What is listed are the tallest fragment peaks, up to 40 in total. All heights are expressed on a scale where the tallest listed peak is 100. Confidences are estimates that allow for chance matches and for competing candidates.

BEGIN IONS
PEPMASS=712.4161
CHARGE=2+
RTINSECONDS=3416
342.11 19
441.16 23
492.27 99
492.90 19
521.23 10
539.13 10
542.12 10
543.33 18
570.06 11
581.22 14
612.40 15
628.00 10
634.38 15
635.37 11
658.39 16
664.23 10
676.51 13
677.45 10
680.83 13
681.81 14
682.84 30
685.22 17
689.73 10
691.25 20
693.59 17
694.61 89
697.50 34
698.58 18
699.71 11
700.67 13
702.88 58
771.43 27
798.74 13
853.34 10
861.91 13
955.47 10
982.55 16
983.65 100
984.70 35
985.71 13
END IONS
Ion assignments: none made
Hits: not identified
Precursor neutral mass: 1422.818 Da

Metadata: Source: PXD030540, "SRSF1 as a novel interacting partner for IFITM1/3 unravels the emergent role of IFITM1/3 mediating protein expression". Sample species: Homo sapiens. Conditions of this sample: strain: SiHa; material: cell lysate streptavidin pull-down eluate; time: 24 h after transfection; extract: streptavidin affinity purification; silac mix: SBP-IFITM1 pull-down vs SBP-empty vector pull-down. Protein cleavage by trypsin. MS instrument: LTQ Orbitrap Elite | fragmentation: CID. The fragment scans are low resolution (about ±0.5 m/z).